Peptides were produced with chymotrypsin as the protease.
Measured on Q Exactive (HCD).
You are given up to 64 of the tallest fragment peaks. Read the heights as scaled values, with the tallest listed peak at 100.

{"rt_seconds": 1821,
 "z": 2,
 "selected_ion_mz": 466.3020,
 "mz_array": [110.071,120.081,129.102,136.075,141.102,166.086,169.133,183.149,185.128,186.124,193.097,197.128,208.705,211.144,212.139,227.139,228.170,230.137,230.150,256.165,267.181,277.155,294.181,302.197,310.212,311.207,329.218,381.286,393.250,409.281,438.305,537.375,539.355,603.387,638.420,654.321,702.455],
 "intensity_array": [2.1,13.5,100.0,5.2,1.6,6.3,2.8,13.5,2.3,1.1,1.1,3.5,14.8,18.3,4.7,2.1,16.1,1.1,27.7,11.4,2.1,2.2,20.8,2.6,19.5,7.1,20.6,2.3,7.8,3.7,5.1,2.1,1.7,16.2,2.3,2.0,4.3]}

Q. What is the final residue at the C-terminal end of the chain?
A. Phenylalanine, written F.

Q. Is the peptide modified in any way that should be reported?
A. No, there is none to report.

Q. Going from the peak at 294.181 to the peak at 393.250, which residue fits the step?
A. It works out to 99.069, which fits valine (V) (residue mass 99.068).

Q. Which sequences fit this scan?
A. TKVPIVKF
Confidence in the match: 99%

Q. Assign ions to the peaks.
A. [(230.15, "b2"), (294.18, "y2"), (329.22, "b3"), (310.21, "internal VPI"), (603.39, "y5"), (120.08, "immonium F"), (393.25, "y3"), (311.21, "b3-H2O"), (166.09, "y1"), (438.31, "internal KVPI"), (212.14, "b2-H2O"), (702.46, "y6"), (409.28, "internal VPIV"), (302.20, "y5++"), (638.42, "b6"), (277.16, "y2-NH3"), (539.36, "b5")]